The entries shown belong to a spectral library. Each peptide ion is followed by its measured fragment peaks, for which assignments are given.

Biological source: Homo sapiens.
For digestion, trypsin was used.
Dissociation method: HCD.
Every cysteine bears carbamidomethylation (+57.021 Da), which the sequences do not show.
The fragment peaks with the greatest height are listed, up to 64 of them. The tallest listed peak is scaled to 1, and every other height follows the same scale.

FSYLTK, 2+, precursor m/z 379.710
1. 712.3364; 0.364
2. 611.3389; 0.424 y5
3. 593.3248; 0.028 y5-H2O
4. 584.2919; 0.087
5. 583.2974; 0.215
6. 530.3257; 0.026
7. 524.3092; 0.228 y4
8. 506.2965; 0.043 y4-H2O
9. 447.2645; 0.073
10. 413.2151; 0.131
11. 411.2433; 0.130
12. 404.2495; 0.028
13. 401.2832; 0.027
14. 386.2385; 0.020
15. 364.1850; 0.034 int. SYL
16. 362.1833; 0.033
17. 361.2416; 0.108 y3
18. 361.1614; 0.023
19. 356.6715; 0.024
20. 347.6662; 0.032
21. 344.1734; 0.026
22. 342.4349; 0.021
23. 329.7107; 0.034
24. 305.9903; 0.076
25. 292.1496; 0.029
26. 288.2020; 0.022
27. 277.1544; 0.031 int. YL
28. 271.0152; 0.020
29. 266.9593; 0.019
30. 255.9902; 0.069
31. 251.1500; 0.258
32. 251.1016; 0.031 int. SY
33. 248.1601; 0.268 y2
34. 244.1657; 0.045
35. 243.1330; 0.019
36. 235.1070; 0.047 b2
37. 233.1386; 0.041
38. 232.0009; 0.023
39. 230.1486; 0.042 y2-H2O
40. 227.1749; 0.025
41. 223.1062; 0.035 int. SY-CO
42. 215.1386; 0.168 int. LT
43. 213.9927; 0.022
44. 207.1125; 0.197 a2
45. 201.1227; 0.044
46. 199.1797; 0.121
47. 197.1278; 0.020 int. LT-H2O
48. 187.1441; 0.245 int. LT-CO
49. 187.1301; 0.018
50. 175.1192; 0.160
51. 173.1285; 0.150
52. 166.0605; 0.022
53. 162.0902; 0.072
54. 159.1127; 0.018
55. 157.1328; 0.022
56. 147.1126; 0.154 y1
57. 136.0758; 0.143 immonium Y
58. 130.0858; 0.080 y1-NH3
59. 129.1023; 0.216 y1-H2O
60. 128.1070; 0.083
61. 120.0896; 0.040
62. 120.0809; 1.000 immonium F
63. 120.0726; 0.037
64. 110.0711; 0.031
Posterior probability: 90%

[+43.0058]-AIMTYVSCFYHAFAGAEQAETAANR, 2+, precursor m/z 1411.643
1. 1932.9113; 0.100
2. 1637.1792; 0.107
3. 1543.7269; 0.671 y15
4. 1488.6682; 0.144
5. 1421.2512; 0.114
6. 1416.6230; 0.240
7. 1406.6672; 0.833 y14
8. 1389.6140; 0.129
9. 1381.1285; 0.098
10. 1369.5374; 0.111
11. 1335.6304; 1.000 y13
12. 1319.5806; 0.142
13. 1233.0603; 0.194
14. 1194.1930; 0.103
15. 1192.9362; 0.092
16. 1188.5603; 0.652 y12
17. 1184.5576; 0.103
18. 1182.5164; 0.099
19. 1182.0459; 0.106
20. 1171.5393; 0.120 y12-NH3
21. 1117.5204; 0.637 y11
22. 1100.4930; 0.161 y20++
23. 1060.4982; 0.194 y10
24. 1047.5270; 0.090
25. 994.5171; 0.091
26. 989.4675; 0.135 y9
27. 911.4337; 0.089
28. 860.4248; 0.199 y8
29. 793.7906; 0.093
30. 793.3848; 0.107
31. 732.3645; 0.276 y7
32. 724.8025; 0.106
33. 722.3558; 0.255 b6
34. 667.2665; 0.130
35. 661.3260; 0.239 y6
36. 623.2841; 0.228 b5
37. 605.2747; 0.400 b5-H2O
38. 538.2334; 0.145
39. 532.2844; 0.355 y5
40. 492.1900; 0.097
41. 460.2234; 0.497 b4
42. 457.0640; 0.100
43. 442.2124; 0.583 b4-H2O
44. 439.1671; 0.108
45. 431.2360; 0.228 y4
46. 421.1554; 0.141
47. 417.2204; 0.090
48. 370.4928; 0.088
49. 359.1757; 0.635 b3
50. 339.0815; 0.088
51. 276.1015; 0.306
52. 258.0911; 0.386
53. 248.0708; 0.106 int. SC
54. 206.9429; 0.094
55. 185.1281; 0.122
56. 179.9387; 0.089
57. 175.1193; 0.282 y1
58. 166.5404; 0.102
59. 166.5197; 0.096
60. 147.0588; 0.305
61. 136.0967; 0.096
62. 110.0717; 0.163 immonium H
63. 107.1945; 0.094
64. 100.2613; 0.088
Posterior probability: 99%

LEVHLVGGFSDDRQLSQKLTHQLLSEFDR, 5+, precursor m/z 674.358
1. 1154.6036; 0.084 b11
2. 964.5051; 0.254
3. 963.8385; 0.159 y25+++
4. 927.4737; 0.088
5. 926.8045; 0.282
6. 926.4865; 0.392
7. 926.1491; 0.090 y24+++
8. 893.1234; 0.749 y23+++
9. 879.4548; 0.388 y7
10. 874.4549; 0.190
11. 868.4601; 0.407 b16-H2O++
12. 835.9244; 0.086
13. 830.7751; 0.411
14. 814.6807; 0.176
15. 811.4150; 0.082
16. 806.4166; 0.517
17. 806.0756; 0.175 y20+++
18. 805.4553; 0.090 b8
19. 787.7538; 0.623 b21+++
20. 782.4205; 0.234
21. 782.1709; 0.308
22. 777.0732; 0.151 y19+++
23. 766.3737; 0.854 y6
24. 757.8904; 0.327
25. 757.6420; 0.365
26. 757.4000; 0.302
27. 733.0511; 0.095
28. 695.1152; 0.153
29. 694.8613; 0.086
30. 691.4238; 0.178 b6
31. 671.5567; 0.086
32. 671.3535; 0.397 y11-NH3++
33. 671.1537; 0.218 precursor-NH3^5 13C
34. 670.9537; 0.216 precursor-NH3^5
35. 670.3495; 0.093
36. 653.2903; 1.000 y5
37. 651.8579; 0.255
38. 651.6015; 0.244
39. 651.3464; 0.211
40. 645.3586; 0.164
41. 644.6061; 0.214
42. 626.3329; 0.170
43. 623.3292; 0.592 y10++
44. 623.0807; 0.615
45. 616.3353; 0.086
46. 616.0818; 0.182
47. 595.5729; 0.291
48. 595.3189; 0.084
49. 592.3516; 0.287 b5
50. 566.2626; 0.206 y4
51. 554.5524; 0.158
52. 554.3026; 0.088
53. 495.2585; 0.188 y8-H2O++
54. 479.2637; 0.217 b4
55. 437.2184; 0.289 y3
56. 350.2230; 0.149 int. VHL
57. 332.2129; 0.193
58. 251.1510; 0.088 int. HL
59. 243.1354; 0.363 b2
60. 237.1366; 0.210 int. VH
61. 215.1409; 0.211 a2
62. 175.1204; 0.258 y1
63. 120.0818; 0.335 immonium F
64. 110.0727; 0.266 immonium H
Posterior probability: 99%

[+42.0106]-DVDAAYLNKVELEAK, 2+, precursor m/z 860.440
1. 1507.7382; 0.058
2. 1506.7131; 0.071
3. 1463.7661; 0.168 y13
4. 1348.7395; 0.082 y12
5. 1286.6370; 0.089
6. 1277.7063; 0.193 y11
7. 1260.5945; 0.062
8. 1206.6696; 0.305 y10
9. 1173.5507; 0.146
10. 1131.5864; 0.068
11. 1060.5602; 0.081
12. 1059.4935; 0.071
13. 1043.6090; 0.277 y9
14. 1004.5023; 0.070
15. 930.5396; 0.168
16. 908.5240; 0.059
17. 816.4791; 0.110 y7
18. 809.4472; 0.176
19. 801.4191; 0.130
20. 747.4009; 0.056
21. 713.3771; 0.067
22. 688.3864; 0.159 y6
23. 677.2752; 0.068 b6
24. 645.3315; 0.072
25. 589.3182; 0.208 y5
26. 584.3400; 0.088
27. 532.2419; 0.050
28. 514.2131; 0.363 b5
29. 460.2766; 0.154 y4
30. 443.1769; 0.587 b4
31. 425.1651; 0.059 b4-H2O
32. 417.2206; 0.111
33. 405.2525; 0.057
34. 401.1672; 0.066
35. 391.1986; 0.052 int. YLN
36. 372.1397; 0.953 b3
37. 354.1282; 0.082 b3-H2O
38. 347.1903; 0.089 y3
39. 330.1290; 0.068
40. 329.1813; 0.093 y3-H2O
41. 270.1816; 0.082
42. 258.1076; 0.118 int. DAA
43. 257.1126; 0.384 b2
44. 249.1578; 0.061
45. 243.1485; 0.075
46. 239.1017; 0.152 b2-H2O
47. 229.1178; 1.000 a2
48. 218.1494; 0.321 y2
49. 215.1031; 0.076 int. VD
50. 213.1598; 0.074
51. 211.1073; 0.129
52. 187.1089; 0.051 int. VD-CO
53. 187.0712; 0.094 int. DA
54. 185.1643; 0.113
55. 175.1185; 0.051
56. 169.0964; 0.074
57. 147.1124; 0.247 y1
58. 136.0753; 0.199 immonium Y
59. 130.0861; 0.136 y1-NH3
60. 130.0497; 0.120 a1
61. 129.1020; 0.272 y1-H2O
62. 120.0804; 0.150
63. 114.0910; 0.055
64. 110.0711; 0.110
Posterior probability: 99%